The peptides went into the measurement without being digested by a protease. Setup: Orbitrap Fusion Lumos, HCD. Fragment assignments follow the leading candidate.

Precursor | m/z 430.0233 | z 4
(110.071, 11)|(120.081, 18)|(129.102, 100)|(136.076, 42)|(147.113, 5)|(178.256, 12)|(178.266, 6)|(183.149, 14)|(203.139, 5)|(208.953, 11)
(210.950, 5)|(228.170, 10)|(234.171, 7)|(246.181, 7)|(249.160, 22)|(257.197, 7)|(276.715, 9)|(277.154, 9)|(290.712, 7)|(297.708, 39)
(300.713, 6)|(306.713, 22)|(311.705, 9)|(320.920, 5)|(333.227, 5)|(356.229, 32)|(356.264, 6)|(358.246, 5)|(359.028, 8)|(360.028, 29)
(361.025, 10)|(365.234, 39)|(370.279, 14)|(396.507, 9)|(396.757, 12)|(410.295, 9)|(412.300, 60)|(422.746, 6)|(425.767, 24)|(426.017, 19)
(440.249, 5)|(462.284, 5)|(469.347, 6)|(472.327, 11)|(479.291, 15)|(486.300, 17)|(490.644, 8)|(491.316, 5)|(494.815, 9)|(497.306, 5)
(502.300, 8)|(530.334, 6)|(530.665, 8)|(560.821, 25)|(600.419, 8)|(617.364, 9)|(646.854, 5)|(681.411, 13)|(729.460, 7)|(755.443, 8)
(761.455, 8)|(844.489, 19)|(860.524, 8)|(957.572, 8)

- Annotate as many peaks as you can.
  - 136.076: imm(Y)
- 203.139: y(2)
- 228.170: b(2)
- 234.171: b(4)-NH3++
- 290.712: b(5)-NH3++
- 300.713: y(5)++
- 356.229: y(6)-H2O++
- 356.264: b(3)
- 365.234: y(6)++
- 370.279: int KKI
- 422.746: y(7)++
- 425.767: p-NH3++++
- 426.017: p-NH3++++ M+1
- 469.347: int VKKI
- 472.327: y(4)
- 479.291: y(8)++
- 486.300: b(8)-NH3++
- 494.815: b(8)++
- 497.306: y(12)+++
- 530.334: y(13)+++
- 530.665: y(13)+++ M+1
- 560.821: y(9)++
- 600.419: y(5)
- 617.364: y(10)++
- 681.411: y(11)++
- 729.460: y(6)
- 844.489: y(7)
- 957.572: y(8)

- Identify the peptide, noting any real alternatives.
  KVKKIYLDEKRLLA, 99%

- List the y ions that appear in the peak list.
  y2, y4, y5, y6, y7, y8, y9, y10, y11, y12 and y13.

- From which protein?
  SPARC-like protein 1 (SPARCL1, Q14515), residues 556 to 569.

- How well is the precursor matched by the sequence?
  The theoretical value, m/z 430.0238, yields a relative error of -1.2 ppm.